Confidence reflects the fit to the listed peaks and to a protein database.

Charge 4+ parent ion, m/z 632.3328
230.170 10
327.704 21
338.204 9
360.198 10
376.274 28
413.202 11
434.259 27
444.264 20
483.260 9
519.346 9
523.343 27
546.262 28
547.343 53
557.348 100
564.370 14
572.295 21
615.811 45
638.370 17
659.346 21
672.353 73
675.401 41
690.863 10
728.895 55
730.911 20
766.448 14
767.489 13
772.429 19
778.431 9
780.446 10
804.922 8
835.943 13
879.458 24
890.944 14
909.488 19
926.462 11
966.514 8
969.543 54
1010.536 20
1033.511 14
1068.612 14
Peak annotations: y4 at 360.198 | y6 +GE at 546.262 | y7 +L at 659.346 | y8 +L at 772.429 | y9 +H at 909.488 | y10 +T at 1010.536 | y13^2 +EQL at 690.863 | y15^2 +DL at 804.922 | y17^2 +GD at 890.944 | y18^2 +A at 926.462 | b2 +[+229.1629]-FG at 434.259 | b3 +L at 547.343 | b4 +Q at 675.401 | b8 at 1033.511 | a3 at 519.346 | whole tag at 230.170
Peptide call: [+229.1629]-FGLQAGDDLEQLTHLLGEGAGR (prob. 99%)
Chemical formula: C107[13C]4H177N30[15N]O36 | Theoretical neutral mass: 2525.3077 Da | Error: -2.2 ppm | Share of listed intensity explained: 33% | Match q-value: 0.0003 | Order not fixed by the main ion series: F1-G2, G6-D7, E10-L12, G17-E18, G19-R22

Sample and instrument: Sample source (organism): Thermochaetoides thermophila. Recorded for this sample: strain: CGMCC 3.17990; material: mycelium; medium: CCM medium; time: 3 days growth; temperature: 30, 50 and 55 °C mixed in one TMT set; fraction: 1. Enzymatic digestion was performed using trypsin. Acquisition: HCD on Q Exactive Plus.